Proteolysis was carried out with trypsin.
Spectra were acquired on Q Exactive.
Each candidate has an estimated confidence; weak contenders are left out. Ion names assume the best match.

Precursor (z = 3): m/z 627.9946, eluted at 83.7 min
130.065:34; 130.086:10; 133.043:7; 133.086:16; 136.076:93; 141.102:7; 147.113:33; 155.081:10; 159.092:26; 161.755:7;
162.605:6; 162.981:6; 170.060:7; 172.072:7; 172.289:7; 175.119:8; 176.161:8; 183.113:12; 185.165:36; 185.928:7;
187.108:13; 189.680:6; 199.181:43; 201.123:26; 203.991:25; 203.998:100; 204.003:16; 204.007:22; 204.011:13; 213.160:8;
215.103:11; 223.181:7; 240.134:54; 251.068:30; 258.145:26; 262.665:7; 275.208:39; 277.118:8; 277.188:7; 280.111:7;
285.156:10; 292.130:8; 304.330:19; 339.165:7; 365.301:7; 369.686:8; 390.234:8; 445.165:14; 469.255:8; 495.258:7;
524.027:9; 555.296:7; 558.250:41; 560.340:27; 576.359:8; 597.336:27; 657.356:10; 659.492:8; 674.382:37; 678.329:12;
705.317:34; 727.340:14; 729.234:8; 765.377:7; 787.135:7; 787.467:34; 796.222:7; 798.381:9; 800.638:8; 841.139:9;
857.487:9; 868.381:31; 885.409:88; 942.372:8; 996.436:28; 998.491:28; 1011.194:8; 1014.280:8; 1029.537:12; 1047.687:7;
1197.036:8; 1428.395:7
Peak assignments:
y1+ +K 147.113
y2+ +K 275.208
y3+ +D 390.234
y5+ +GL 560.340
y6+ +N 674.382
y7+ +L 787.467
b3+ +C[+57.0215]FH 445.165
b4+ +I 558.250
b5+ +F 705.317
b6+ +Y 868.381
b7+ +Q 996.436
y1-NH3+ 130.086
y3-NH3++ 187.108
y6-NH3+ 657.356
a1+ 133.043
a2+ 280.111
int. LNG 285.156
immonium Y 136.076
Top hit: C[+57.0215]FHIFYQVLNGLDKK
Probability: 0.99
Alternative assignments: none found
Elemental formula: C88H132N22O22S | Intensity explained: 32% | Cleavages seen: 11 of 14 | Neutral mass: 1880.962 Da